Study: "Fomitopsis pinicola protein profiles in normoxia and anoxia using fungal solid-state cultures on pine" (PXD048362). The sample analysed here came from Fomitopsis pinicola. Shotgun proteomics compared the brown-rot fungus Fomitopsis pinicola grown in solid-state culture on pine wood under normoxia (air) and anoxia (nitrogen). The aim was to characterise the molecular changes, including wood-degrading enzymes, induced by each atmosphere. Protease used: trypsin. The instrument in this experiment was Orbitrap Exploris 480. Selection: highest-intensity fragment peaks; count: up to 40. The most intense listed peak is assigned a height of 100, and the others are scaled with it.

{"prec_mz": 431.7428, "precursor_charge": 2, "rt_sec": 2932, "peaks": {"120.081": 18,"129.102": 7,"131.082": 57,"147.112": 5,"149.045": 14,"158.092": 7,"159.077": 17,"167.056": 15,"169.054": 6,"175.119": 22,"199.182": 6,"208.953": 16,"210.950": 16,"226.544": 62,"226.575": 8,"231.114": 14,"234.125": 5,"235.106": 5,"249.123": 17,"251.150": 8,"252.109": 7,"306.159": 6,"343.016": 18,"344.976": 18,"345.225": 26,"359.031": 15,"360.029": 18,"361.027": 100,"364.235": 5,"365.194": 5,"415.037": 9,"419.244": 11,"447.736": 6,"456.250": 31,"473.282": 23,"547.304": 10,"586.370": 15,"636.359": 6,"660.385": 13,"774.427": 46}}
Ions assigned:
m/z 175.119: y1
m/z 345.225: y3
m/z 473.282: y4
m/z 586.370: y5
m/z 158.092: y1-NH3
m/z 456.250: y4-NH3
m/z 249.123: a2
m/z 120.081: immonium F
Likeliest peptide: EFLQGLR - 0.95
Elemental formula: C39H63N11O11
Calculated monoisotopic mass: 861.4709 Da
Source protein: 4-aminobutyrate aminotransferase (FOMPIDRAFT_38932, S8G2K4)
Precursor neutral mass: 861.471 Da
Apparently also in the isolation window: SALLHNIQIMR, charge 3, m/z 432.58; its peaks: b2 159.077, y2 306.159, y3 419.244, y4 547.304, y5 660.385, y6 774.427